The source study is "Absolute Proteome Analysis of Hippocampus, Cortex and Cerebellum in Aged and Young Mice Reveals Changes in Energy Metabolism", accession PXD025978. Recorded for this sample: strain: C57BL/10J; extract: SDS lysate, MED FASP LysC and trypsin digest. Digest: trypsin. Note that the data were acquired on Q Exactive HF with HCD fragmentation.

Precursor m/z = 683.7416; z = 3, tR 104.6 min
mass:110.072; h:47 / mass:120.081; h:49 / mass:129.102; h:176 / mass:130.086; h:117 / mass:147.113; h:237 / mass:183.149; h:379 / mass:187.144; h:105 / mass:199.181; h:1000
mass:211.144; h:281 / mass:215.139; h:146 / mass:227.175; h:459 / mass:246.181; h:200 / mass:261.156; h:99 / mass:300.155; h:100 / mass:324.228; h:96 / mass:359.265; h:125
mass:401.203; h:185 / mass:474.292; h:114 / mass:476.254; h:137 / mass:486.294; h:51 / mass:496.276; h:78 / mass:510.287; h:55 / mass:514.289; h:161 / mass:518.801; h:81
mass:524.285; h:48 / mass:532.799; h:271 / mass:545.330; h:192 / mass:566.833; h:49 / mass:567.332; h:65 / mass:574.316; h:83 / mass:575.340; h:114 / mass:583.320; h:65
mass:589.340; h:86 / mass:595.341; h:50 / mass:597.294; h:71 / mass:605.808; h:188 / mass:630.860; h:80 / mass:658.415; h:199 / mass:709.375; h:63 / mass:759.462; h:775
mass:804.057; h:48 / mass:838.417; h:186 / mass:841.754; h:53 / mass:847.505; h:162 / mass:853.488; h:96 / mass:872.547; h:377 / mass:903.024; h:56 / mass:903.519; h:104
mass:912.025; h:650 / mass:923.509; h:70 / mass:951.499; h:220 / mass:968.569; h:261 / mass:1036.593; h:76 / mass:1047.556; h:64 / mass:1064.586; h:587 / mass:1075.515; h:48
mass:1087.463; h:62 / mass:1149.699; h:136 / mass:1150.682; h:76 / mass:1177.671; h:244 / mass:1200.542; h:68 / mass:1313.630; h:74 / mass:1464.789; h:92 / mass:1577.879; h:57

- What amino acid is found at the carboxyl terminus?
  K (lysine).

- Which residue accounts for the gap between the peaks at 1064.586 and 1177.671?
  It works out to 113.085, which fits leucine or isoleucine (L/I) (residue mass 113.084).

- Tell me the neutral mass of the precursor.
  2048.203 Da, obtained as 3 × (m/z − 1.00728).

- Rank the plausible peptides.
  ILENLRGGPNIITLADIVK
Match confidence: 99%

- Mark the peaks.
  147.113  y1
246.181  y2
359.265  y3
474.292  y4
545.330  y5
658.415  y6
759.462  y7
872.547  y8
847.505  y16(2+)
912.025  y17(2+)
968.569  y18(2+)
227.175  b2
853.488  b8
1064.586  b10
532.799  b10(2+)
1177.671  b11
589.340  b11(2+)
129.102  y1-H2O
130.086  y1-NH3
903.024  y17-H2O(2+)
903.519  y17-NH3(2+)
1047.556  b10-NH3
524.285  b10-NH3(2+)
199.181  a2
1036.593  a10
187.144  int. IT-CO
215.139  int. IT
300.155  int. LAD
401.203  int. TLAD

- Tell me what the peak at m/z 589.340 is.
  m/z 589.340, ion b11(2+), the first 11 residues (ILENLRGGPNI), charge 2+.

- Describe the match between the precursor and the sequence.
  The calculated m/z comes out at 683.7404, for an error of +1.8 ppm.

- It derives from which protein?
  Casein kinase II subunit alpha (Csnk2a1, Q60737), residues 84 to 102.